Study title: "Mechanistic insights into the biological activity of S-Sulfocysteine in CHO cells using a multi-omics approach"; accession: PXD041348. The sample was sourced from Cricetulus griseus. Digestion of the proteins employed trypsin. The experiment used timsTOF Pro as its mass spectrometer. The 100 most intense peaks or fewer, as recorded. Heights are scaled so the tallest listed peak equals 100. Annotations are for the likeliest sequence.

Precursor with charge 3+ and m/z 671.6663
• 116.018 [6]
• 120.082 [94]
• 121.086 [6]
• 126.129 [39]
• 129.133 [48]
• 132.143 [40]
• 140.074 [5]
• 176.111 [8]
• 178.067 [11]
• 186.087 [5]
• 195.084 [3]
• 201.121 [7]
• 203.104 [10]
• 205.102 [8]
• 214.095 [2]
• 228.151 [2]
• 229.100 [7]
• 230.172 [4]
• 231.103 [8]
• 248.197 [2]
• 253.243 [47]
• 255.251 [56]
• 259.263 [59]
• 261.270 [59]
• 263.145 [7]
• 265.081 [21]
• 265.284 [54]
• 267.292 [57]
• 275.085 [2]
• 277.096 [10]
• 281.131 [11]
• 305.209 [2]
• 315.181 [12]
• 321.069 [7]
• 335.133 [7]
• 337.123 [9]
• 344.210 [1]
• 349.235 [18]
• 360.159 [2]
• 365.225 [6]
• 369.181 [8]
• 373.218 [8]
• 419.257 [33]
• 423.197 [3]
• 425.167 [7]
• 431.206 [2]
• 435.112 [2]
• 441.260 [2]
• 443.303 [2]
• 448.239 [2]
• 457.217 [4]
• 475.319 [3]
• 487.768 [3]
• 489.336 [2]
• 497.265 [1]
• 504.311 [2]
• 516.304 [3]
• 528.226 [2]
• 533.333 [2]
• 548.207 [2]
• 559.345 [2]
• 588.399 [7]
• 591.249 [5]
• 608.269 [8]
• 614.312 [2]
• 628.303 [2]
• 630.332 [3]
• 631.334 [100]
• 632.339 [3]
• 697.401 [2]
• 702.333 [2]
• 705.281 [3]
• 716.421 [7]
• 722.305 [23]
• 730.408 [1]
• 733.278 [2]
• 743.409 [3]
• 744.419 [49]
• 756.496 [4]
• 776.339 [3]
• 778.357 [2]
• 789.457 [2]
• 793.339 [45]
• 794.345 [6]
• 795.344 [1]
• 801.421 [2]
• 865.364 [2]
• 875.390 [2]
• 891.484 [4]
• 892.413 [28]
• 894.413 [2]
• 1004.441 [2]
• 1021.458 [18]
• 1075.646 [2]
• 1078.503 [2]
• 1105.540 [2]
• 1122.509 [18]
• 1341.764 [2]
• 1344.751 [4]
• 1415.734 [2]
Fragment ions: 448.239: y3 +C(+57.02)IR | 608.269: y4 +C(+57.02) | 722.305: y5 +N | 793.339: y6 +A | 892.413: y7 +V | 1021.458: y8 +E | 1122.509: y9 +T | 419.257: b1 +(+304.21)-N | 516.304: b2 +P | 631.334: b3 +D | 744.419: b4 +I | 891.484: b5 +F | 431.206: y3-NH3 | 591.249: y4-NH3 | 705.281: y5-NH3 | 875.390: y7-NH3 | 1004.441: y8-NH3 | 614.312: b3-NH3 | 716.421: a4 | 186.087: AN internal | 321.069: C(+57.02)C(+57.02) internal | 435.112: NC(+57.02)C(+57.02) internal | 120.082: F immonium | 126.129: reporter ion | 129.133: reporter ion | 132.143: reporter ion | 121.086: F immonium M+1 | 632.339: b3 M+1 | 794.345: y6 M+1 | 795.344: y6 M+2
Match: (+304.21)-NPDIFTEVANC(+57.02)C(+57.02)IR [0.99]
Modified residues: a TMTpro tag on the N-terminus, carbamidomethylation on C11 and carbamidomethylation on C12; Formula: C79[13C]7H138N22[15N]2O27S2; Theoretical neutral mass: 2011.9780 Da; Precursor mass error: -0.5 ppm; Intensity explained: 49%; Backbone bonds with an ion: 11 of 13; Precursor neutral mass: 2011.977 Da; Residues the ladder does not order: C12-R14